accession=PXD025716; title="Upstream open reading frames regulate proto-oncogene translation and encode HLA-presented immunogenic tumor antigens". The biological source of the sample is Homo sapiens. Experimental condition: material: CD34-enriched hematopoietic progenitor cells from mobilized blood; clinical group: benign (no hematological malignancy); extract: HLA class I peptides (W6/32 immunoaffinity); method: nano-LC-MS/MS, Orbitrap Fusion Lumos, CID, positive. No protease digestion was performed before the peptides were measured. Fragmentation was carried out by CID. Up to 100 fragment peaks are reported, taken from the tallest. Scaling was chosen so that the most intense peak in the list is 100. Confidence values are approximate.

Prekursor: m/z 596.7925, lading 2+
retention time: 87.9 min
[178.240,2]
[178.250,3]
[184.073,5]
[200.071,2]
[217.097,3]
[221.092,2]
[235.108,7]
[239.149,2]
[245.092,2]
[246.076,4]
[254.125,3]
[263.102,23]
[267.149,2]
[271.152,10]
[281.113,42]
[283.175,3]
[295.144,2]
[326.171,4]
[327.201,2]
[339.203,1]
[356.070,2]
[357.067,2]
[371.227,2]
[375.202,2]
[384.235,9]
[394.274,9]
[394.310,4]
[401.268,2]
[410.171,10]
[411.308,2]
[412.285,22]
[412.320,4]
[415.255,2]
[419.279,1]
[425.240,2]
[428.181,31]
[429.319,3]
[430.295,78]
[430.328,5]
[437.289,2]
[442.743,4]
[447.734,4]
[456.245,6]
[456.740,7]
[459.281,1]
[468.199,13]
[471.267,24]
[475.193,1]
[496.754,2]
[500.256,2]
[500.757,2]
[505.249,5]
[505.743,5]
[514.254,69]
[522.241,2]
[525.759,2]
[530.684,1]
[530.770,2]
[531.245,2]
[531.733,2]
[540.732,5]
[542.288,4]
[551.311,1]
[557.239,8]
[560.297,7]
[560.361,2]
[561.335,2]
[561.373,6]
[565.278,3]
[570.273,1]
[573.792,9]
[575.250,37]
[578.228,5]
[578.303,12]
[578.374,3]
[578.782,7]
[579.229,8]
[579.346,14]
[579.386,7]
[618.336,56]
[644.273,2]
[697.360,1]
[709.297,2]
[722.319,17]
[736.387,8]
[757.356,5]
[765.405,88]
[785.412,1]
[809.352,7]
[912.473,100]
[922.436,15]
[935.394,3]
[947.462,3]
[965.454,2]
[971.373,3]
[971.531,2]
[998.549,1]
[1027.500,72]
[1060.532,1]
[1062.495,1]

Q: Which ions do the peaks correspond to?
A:
281.113: y2+ +DF
428.181: y3+ +F
575.250: y4+ +F
722.319: y5+ +F
809.352: y6+ +S
922.436: y7+ +L
271.152: b2+ +NR
384.235: b3+ +L
471.267: b4+ +S
618.336: b5+ +F
765.405: b6+ +F
912.473: b7+ +F
456.740: b7++
1027.500: b8+ +D
514.254: b8++
263.102: y2-H2O+
410.171: y3-H2O+
557.239: y4-H2O+
1060.532: y8-H2O+
530.770: y8-H2O++
254.125: b2-NH3+
447.734: b7-H2O++
505.249: b8-H2O++
505.743: b8-NH3++
217.097: int(SF-H2O)
235.108: int(SF)
267.149: int(FF-CO)
295.144: int(FF)

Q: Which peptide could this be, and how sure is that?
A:
1. NRLSFFFDF (prob. 99%)

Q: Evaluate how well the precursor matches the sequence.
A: Theoretical m/z 596.7929; mass error -0.7 ppm.

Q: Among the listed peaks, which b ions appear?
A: b2, b3, b4, b5, b6, b7 and b8.